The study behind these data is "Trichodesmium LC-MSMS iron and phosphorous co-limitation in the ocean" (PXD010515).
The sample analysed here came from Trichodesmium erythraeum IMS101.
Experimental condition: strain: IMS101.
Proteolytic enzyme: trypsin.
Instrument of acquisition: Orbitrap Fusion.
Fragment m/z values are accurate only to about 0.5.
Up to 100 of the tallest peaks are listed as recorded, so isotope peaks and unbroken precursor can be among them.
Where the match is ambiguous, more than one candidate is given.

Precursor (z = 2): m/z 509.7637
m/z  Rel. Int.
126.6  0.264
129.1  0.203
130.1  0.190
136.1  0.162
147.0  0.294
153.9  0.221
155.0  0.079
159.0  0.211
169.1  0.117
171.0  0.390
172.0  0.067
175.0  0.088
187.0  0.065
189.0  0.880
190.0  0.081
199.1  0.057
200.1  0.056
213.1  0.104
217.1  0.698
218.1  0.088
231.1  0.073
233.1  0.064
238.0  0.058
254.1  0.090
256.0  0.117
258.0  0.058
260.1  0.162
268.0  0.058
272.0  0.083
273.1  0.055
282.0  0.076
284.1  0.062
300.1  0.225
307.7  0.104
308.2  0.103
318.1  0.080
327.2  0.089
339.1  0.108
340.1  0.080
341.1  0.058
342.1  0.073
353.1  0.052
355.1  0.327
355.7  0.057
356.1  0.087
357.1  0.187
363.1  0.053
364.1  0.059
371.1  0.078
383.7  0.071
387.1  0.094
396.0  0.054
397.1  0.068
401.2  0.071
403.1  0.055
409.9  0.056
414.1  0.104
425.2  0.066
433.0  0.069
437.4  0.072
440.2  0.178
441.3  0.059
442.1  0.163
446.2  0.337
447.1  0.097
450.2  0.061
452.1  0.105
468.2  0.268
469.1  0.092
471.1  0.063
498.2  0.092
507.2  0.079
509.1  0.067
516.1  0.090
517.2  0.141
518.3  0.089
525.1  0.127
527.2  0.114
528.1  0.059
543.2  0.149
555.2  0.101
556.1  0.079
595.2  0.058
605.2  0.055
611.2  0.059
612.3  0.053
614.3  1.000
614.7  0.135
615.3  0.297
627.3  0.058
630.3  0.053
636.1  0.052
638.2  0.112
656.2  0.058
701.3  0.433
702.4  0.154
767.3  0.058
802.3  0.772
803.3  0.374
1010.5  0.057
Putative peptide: SETSPAWLK 99%
Modified residues: none | Formula: C46H71N11O15 | Calculated monoisotopic mass: 1017.5131 Da | Intensity explained: 45% | Cleavages seen: 7 of 8 | Source protein: DUF4231 domain-containing protein (Tery_0373, Q119I2) | Organism: Trichodesmium erythraeum | Residues whose order the peaks leave open: S1-E2
Peak identities:
129.1 → y1-H2O
147.0 → y1
159.0 → W immonium
189.0 → a2
199.1 → b2-H2O
217.1 → b2
260.1 → y2
300.1 → b3-H2O
307.7 → y5^2
318.1 → b3
387.1 → b4-H2O
446.2 → y3
447.1 → y3 13C
517.2 → y4
555.2 → b6-H2O
614.3 → y5
701.3 → y6
702.4 → y6 13C
802.3 → y7
803.3 → y7 13C